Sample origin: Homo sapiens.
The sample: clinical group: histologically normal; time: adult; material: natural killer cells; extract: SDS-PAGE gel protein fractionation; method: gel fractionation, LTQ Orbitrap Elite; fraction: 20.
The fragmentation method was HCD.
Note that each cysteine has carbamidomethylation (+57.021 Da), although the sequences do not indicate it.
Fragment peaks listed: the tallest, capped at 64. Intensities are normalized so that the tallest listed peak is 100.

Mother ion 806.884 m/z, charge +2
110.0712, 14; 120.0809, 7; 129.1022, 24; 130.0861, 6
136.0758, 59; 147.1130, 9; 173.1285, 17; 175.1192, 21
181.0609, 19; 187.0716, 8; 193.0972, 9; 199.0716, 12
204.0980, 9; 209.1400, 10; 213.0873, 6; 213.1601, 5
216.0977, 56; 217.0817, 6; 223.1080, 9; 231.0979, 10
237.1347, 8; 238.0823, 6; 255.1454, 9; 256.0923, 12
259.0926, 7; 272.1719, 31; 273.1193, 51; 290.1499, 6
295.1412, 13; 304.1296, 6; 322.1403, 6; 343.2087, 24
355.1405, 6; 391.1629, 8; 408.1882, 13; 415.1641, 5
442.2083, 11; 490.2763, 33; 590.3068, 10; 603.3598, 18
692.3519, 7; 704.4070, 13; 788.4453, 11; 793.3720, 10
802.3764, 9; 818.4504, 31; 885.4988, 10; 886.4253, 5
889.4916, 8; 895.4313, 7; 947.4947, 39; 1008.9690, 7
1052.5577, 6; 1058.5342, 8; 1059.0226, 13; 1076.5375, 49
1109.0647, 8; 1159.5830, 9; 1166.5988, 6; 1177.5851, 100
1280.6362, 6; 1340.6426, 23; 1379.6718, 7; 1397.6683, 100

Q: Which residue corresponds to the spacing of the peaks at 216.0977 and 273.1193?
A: Gap 57.0216: glycine (G), residue mass 57.0215.

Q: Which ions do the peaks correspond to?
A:
175.1192	y1
272.1719	y2
343.2087	y3
490.2763	y4
603.3598	y5
704.4070	y6
818.4504	y7
947.4947	y8
1076.5375	y9
1177.5851	y10
1340.6426	y11
1397.6683	y12
216.0977	b2
273.1193	b3
255.1454	y2-NH3
1058.5342	y9-H2O
1159.5830	y10-H2O
199.0716	b2-NH3
256.0923	b3-NH3
213.0873	TE-H2O internal
231.0979	TE internal
259.0926	EE internal
304.1296	GYT-H2O internal
322.1403	GYT internal
120.0809	imm(F)
136.0758	imm(Y)

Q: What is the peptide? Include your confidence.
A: SQGYTEENTIFAPR, 99%